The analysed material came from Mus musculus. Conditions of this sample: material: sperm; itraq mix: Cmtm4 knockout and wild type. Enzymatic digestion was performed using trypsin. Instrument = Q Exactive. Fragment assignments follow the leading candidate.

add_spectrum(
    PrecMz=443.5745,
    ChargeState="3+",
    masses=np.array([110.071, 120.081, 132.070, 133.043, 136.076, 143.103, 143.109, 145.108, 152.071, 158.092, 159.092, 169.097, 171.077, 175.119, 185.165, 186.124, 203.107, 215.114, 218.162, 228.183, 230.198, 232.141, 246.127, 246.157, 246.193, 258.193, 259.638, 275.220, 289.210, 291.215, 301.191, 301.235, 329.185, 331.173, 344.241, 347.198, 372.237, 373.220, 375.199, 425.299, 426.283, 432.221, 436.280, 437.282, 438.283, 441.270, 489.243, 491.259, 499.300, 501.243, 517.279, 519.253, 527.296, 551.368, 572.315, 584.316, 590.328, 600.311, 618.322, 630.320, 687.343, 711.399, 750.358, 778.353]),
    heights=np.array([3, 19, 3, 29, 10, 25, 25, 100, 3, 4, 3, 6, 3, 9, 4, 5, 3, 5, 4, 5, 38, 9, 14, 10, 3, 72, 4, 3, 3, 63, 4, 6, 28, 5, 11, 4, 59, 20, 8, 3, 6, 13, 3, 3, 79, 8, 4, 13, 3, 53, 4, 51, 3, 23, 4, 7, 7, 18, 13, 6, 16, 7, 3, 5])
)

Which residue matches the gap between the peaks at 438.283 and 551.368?
Measured gap 113.085 versus residue mass 113.084: a match to leucine or isoleucine (L/I).

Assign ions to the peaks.
m/z 145.108: tag ion
m/z 438.283: y(2)
m/z 291.215: y(1)
m/z 501.243: b(4)-18
m/z 519.253: b(4)
m/z 133.043: Imm-C(cam)
m/z 551.368: y(3)
m/z 120.081: Imm-F
m/z 600.311: b(5)-18
m/z 432.221: b(3)
m/z 618.322: b(5)
m/z 491.259: a(4)
m/z 246.157: b(1)
m/z 375.199: b(2)
m/z 590.328: a(5)
m/z 711.399: y(4)
m/z 778.353: b(6)
m/z 218.162: a(1)
m/z 750.358: a(6)

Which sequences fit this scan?
(itraq4)-TEGSVC(cam)LFK(itraq4)
Estimated confidence: confident

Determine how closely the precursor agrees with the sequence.
Since the calculated m/z is 443.5756, the error works out to -2.5 ppm.

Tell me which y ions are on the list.
y1, y2, y3 and y4.

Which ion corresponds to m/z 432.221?
Ion: b(3). m/z: 432.221. Corresponds to the first 3 residues (TEG), charge 1+.

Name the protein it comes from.
A-kinase anchor protein 4 (Akap4, Q60662), residues 93 to 101; the same sequence is also encoded elsewhere (other genes: 1).